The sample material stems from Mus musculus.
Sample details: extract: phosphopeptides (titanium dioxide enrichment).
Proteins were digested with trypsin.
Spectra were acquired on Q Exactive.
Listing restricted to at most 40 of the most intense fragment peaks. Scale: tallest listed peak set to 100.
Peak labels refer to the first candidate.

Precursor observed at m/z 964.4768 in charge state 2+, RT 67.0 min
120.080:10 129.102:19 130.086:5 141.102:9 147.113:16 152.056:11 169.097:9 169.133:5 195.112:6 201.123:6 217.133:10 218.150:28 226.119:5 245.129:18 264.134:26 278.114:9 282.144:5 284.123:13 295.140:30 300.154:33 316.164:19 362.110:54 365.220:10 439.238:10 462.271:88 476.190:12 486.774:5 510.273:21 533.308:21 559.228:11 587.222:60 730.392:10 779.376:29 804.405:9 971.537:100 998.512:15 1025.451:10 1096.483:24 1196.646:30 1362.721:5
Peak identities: 147.113 -> y1 | 218.150 -> y2 | 365.220 -> y3 | 462.271 -> y4 | 533.308 -> y5 | 971.537 -> y9 | 1196.646 -> y11 | 779.376 -> y14++ | 300.154 -> b3 | 129.102 -> y1-H2O | 130.086 -> y1-NH3 | 201.123 -> y2-NH3 | 1362.721 -> y13-H3PO4 | 730.392 -> y14-H3PO4++ | 282.144 -> b3-H2O | 141.102 -> int AP-CO | 169.097 -> int AP | 195.112 -> int PP | 217.133 -> int PF-CO | 226.119 -> int PQ | 245.129 -> int PF | 316.164 -> int APF | 362.110 -> int PPS[Phospho] | 439.238 -> int PPML | 510.273 -> int PPMLA | 587.222 -> int PPS[Phospho]PQ | 120.080 -> imm F
Best match: ADLAPPS[Phospho]PQPPMLAPFAK
Estimated confidence: very high
Next best: -
Theoretical neutral mass: 1926.9315 Da; Mass error: +3.9 ppm; Cleavages seen: 9 of 17; Protein's organism: Mus musculus; Residues whose order the peaks leave open: A1-L3, P5-S7, P8-Q9, P10-L13